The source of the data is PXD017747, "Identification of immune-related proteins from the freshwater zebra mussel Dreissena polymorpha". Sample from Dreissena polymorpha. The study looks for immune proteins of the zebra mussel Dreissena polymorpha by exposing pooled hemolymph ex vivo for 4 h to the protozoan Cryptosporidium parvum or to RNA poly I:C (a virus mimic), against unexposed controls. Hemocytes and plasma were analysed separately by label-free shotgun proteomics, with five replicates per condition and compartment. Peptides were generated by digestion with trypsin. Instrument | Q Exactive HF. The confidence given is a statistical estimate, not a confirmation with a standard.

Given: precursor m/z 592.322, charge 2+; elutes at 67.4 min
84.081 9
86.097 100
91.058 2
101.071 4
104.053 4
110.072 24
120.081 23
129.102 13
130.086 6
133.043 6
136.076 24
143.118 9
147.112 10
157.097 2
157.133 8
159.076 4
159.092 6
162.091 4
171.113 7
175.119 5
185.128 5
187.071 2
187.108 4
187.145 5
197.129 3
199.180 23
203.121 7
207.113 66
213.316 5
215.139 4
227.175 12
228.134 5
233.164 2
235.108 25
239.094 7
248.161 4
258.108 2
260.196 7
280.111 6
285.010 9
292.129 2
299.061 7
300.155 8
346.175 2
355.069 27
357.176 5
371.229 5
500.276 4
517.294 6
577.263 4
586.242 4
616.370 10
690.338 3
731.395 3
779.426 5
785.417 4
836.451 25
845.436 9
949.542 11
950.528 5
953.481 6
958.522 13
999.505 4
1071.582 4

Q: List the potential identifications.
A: SFIGYVQEIK 0.99

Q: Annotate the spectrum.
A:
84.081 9 imm. K-17
86.097 100 imm. L/I
91.058 2 none
101.071 4 imm. Q
104.053 4 none
110.072 24 none
120.081 23 imm. F
129.102 13 y1-18
130.086 6 y1-17
133.043 6 none
136.076 24 imm. Y
143.118 9 IG-28 internal
147.112 10 y1
157.097 2 none
157.133 8 none
159.076 4 none
159.092 6 none
162.091 4 none
171.113 7 IG internal
175.119 5 none
185.128 5 none
187.071 2 none
187.108 4 none
187.145 5 none
197.129 3 none
199.180 23 none
203.121 7 none
207.113 66 a2
213.316 5 none
215.139 4 none
227.175 12 none
228.134 5 VQ internal
233.164 2 none
235.108 25 b2
239.094 7 none
248.161 4 none
258.108 2 QE internal
260.196 7 y2
280.111 6 none
285.010 9 none
292.129 2 none
299.061 7 none
300.155 8 none
346.175 2 none
355.069 27 none
357.176 5 VQE internal
371.229 5 y3-18
500.276 4 y4-17
517.294 6 y4
577.263 4 none
586.242 4 none
616.370 10 y5
690.338 3 none
731.395 3 none
779.426 5 y6
785.417 4 none
836.451 25 y7
845.436 9 none
949.542 11 y8
950.528 5 none
953.481 6 none
958.522 13 none
999.505 4 none
1071.582 4 none

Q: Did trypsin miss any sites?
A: Count: 0.

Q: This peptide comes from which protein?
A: Chitin-binding type-2 domain-containing protein (DPMN_058598, A0A9D4C2B9), residues 541 to 550.